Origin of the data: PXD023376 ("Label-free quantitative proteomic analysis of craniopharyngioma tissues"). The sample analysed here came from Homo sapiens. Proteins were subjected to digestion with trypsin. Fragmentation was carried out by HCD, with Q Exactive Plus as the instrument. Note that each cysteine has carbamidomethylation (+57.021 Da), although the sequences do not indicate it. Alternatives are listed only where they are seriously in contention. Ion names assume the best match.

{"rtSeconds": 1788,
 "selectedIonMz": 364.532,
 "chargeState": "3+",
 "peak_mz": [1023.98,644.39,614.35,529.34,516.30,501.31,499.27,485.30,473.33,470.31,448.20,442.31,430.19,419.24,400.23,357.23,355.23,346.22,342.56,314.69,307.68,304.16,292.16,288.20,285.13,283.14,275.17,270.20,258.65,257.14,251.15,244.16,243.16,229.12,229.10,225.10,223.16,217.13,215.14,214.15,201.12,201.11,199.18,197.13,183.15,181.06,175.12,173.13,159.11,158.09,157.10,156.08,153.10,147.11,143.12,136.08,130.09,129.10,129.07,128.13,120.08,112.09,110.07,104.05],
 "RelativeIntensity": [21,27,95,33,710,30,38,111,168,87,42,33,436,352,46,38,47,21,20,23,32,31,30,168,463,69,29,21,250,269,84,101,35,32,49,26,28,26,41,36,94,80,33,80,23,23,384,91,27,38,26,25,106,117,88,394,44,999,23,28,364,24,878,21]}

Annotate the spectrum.
ion	m/z
imm M	104.05
imm H	110.07
imm R-NH3	112.09
imm F	120.08
imm Y	136.08
y1-NH3	158.09
y1	175.12
int(PM-CO)	201.11
int(PM)	229.10
a2	257.14
y4²⁺	258.65
b2	285.13
y2	288.20
int(YK)	292.16
y3	419.24
b3-H2O	430.19
b3	448.20
y4-NH3	499.27
y4	516.30
y5	644.39

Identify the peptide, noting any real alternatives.
HFYKPMLR
P(correct): 0.99
Next best: -